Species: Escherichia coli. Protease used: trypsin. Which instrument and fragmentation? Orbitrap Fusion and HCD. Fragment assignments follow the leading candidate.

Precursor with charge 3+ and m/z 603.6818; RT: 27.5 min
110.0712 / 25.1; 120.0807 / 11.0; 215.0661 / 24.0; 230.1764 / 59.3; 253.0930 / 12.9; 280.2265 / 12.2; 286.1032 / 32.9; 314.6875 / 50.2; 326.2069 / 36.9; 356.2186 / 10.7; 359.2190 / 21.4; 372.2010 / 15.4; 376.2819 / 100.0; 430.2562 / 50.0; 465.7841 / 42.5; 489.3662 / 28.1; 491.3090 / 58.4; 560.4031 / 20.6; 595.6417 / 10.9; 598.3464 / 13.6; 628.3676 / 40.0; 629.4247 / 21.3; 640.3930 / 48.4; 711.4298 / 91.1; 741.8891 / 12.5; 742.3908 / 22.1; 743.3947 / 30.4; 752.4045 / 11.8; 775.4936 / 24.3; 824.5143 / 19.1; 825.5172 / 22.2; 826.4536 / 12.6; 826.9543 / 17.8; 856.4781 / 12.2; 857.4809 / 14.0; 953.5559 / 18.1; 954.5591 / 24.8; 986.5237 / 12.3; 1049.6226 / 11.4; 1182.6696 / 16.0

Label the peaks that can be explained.
376.2819 [y1]; 711.4298 [b5]; 491.3090 [y2]; 314.6875 [y3 2+]; 430.2562 [b2]; 640.3930 [b4]; 628.3676 [y3]; 743.3947 [y4]; 110.0712 [H immonium]; 359.2190 [b1]; 824.5143 [b6]; 953.5559 [b7]; 372.2010 [y4 2+]; 856.4781 [y5]; 356.2186 [internal IEL]

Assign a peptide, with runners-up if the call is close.
(tmt)-EAPLAIELDHDK(tmt)
Confidence in the match: 99%

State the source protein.
Large ribosomal subunit protein bL25 (rplY, Q8XE69), residues 35 to 46.

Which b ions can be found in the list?
b1, b2, b4, b5, b6 and b7.

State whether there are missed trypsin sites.
None present.